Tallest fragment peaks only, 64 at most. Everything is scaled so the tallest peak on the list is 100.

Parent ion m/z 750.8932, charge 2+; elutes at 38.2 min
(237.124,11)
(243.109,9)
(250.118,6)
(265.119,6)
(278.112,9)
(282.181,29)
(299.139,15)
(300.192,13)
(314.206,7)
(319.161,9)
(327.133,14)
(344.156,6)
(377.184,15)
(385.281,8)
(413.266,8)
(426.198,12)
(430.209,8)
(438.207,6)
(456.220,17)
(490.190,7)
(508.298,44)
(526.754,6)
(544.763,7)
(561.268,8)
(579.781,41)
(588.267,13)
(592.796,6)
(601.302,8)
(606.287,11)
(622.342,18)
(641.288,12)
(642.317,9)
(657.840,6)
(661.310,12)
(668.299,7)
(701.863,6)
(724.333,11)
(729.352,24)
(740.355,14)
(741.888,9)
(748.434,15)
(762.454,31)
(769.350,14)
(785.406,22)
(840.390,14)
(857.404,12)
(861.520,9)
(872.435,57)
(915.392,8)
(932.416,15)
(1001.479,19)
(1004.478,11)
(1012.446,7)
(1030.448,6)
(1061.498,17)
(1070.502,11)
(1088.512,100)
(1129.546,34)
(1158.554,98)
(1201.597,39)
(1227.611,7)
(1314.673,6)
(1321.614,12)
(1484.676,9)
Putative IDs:
* VSLLSESYNPHVR [firm]
PTMs: none | Elemental formula: C66H105N19O21 | Monoisotopic mass: 1499.7732 Da | Share of listed intensity explained: 38% | Precursor neutral mass: 1499.772 Da | Order not fixed by the main ion series: V1-S2, P10-H11, V12-R13
What each peak is: 508.30 y4 | 622.34 y5 | 785.41 y6 | 872.44 y7 | 1001.48 y8 | 1088.51 y9 | 544.76 y9++ | 1201.60 y10 | 601.30 y10++ | 1314.67 y11 | 657.84 y11++ | 300.19 b3 | 1227.61 b11 | 1070.50 y9-H2O | 282.18 b3-H2O | 741.89 prec-H2O++ | 314.21 internal-SLL

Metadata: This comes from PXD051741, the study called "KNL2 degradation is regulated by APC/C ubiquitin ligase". Taxonomy: Arabidopsis thaliana. The study asks how the kinetochore protein KNL2 is degraded in Arabidopsis and tests the role of the APC/C ubiquitin ligase. Tagged KNL2 was affinity-purified from Arabidopsis suspension cells, and the co-purified proteins were identified by gel-based LC-MS/MS to find interaction partners, including ubiquitin-pathway proteins. The sample: extract: IgG bead affinity purification, in-gel tryptic digest. The digesting enzyme was trypsin. MS instrument: maXis.